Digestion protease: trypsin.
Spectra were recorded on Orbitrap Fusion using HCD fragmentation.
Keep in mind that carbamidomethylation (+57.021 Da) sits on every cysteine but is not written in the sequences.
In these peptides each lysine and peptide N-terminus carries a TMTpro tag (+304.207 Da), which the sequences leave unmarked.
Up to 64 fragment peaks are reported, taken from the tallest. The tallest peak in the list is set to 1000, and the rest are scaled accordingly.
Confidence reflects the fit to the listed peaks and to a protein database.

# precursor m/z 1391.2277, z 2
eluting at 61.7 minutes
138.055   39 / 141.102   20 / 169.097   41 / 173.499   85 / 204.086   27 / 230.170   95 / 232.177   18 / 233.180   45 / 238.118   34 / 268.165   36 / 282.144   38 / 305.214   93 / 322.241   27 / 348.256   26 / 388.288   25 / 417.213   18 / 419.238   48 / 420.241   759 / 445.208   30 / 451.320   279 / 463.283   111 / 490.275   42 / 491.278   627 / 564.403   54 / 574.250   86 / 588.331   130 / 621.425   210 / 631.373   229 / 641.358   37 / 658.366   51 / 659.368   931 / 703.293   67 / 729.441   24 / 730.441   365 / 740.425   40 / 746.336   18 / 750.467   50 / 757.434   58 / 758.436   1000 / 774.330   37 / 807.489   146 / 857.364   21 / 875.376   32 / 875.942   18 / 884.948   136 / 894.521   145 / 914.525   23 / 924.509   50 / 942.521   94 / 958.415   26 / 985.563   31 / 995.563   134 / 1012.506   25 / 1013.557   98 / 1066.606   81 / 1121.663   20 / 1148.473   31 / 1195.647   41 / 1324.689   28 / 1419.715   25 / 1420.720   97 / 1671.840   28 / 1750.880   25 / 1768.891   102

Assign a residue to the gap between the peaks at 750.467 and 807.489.
The difference is 57.022, which corresponds to glycine (G), residue mass 57.021.

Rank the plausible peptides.
DAPAVPSAPPSYEEATSGEGLK
Match probability: 99%

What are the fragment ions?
[(141.102, "internal AP-CO"), (169.097, "internal AP"), (268.165, "internal PAV"), (282.144, "internal PPS"), (305.214, "tag ion"), (420.241, "b1"), (445.208, "internal PPSY"), (451.320, "y1"), (463.283, "a2"), (491.278, "b2"), (564.403, "y2"), (574.250, "internal PPSYE"), (588.331, "b3"), (621.425, "y3"), (631.373, "a4"), (641.358, "b4-H2O"), (659.368, "b4"), (703.293, "internal PPSYEE"), (730.441, "a5"), (740.425, "b5-H2O"), (750.467, "y4"), (758.436, "b5"), (807.489, "y5"), (875.942, "y14-H2O^2"), (884.948, "y14^2"), (894.521, "y6"), (914.525, "a7"), (924.509, "b7-H2O"), (942.521, "b7"), (985.563, "a8"), (995.563, "y7"), (1012.506, "y17^2"), (1013.557, "b8"), (1066.606, "y8"), (1195.647, "y9"), (1324.689, "y10"), (1671.840, "y13"), (1750.880, "y14-H2O"), (1768.891, "y14")]

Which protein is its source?
Protein lifeguard 2 (Faim2, O88407), residues 27 to 48.

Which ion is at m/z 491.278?
The peak at m/z 491.278 comes from b2, that is, the first 2 residues (DA), charge 1+.